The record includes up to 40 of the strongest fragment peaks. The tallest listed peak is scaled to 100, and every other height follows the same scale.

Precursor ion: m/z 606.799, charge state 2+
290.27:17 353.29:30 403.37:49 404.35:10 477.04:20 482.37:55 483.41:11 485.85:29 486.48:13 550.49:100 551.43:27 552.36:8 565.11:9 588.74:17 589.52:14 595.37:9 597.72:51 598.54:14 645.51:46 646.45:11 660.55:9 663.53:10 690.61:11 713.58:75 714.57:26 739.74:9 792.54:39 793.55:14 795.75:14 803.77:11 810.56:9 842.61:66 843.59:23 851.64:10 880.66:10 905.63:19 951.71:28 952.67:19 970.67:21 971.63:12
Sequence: ELQEYFLDR
Posterior probability: 99%
Runners-up: none found
Theoretical neutral mass: 1211.5823 Da
Explained intensity: 70%
Bond coverage: 6 of 8
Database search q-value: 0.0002
Annotation:
y2: 290.27
b3-H2O: 353.29
y3: 403.37
y3 13C: 404.35
b4-H2O: 482.37
y4: 550.49
y4 13C: 551.43
prec-H2O^2+: 597.72
b5-H2O: 645.51
b5: 663.53
y5: 713.58
y5 13C: 714.57
b6-H2O: 792.54
b6: 810.56
y6: 842.61
y6 13C: 843.59
b7-H2O: 905.63
y7: 970.67
y7 13C: 971.63

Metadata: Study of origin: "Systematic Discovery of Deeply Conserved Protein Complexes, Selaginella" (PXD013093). The origin of the sample is Selaginella moellendorffii. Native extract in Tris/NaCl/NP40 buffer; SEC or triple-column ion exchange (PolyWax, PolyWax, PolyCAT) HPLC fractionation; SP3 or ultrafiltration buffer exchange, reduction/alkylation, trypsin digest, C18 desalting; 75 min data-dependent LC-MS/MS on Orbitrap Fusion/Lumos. Conditions of this sample: run type: fraction series; material: green tissue; extract: native protein extract, size exclusion chromatography; fraction: SEC fraction 20. enzyme=trypsin. Source instrument: Orbitrap Fusion Lumos. Fragment masses are of low resolution, good to about 0.5 m/z.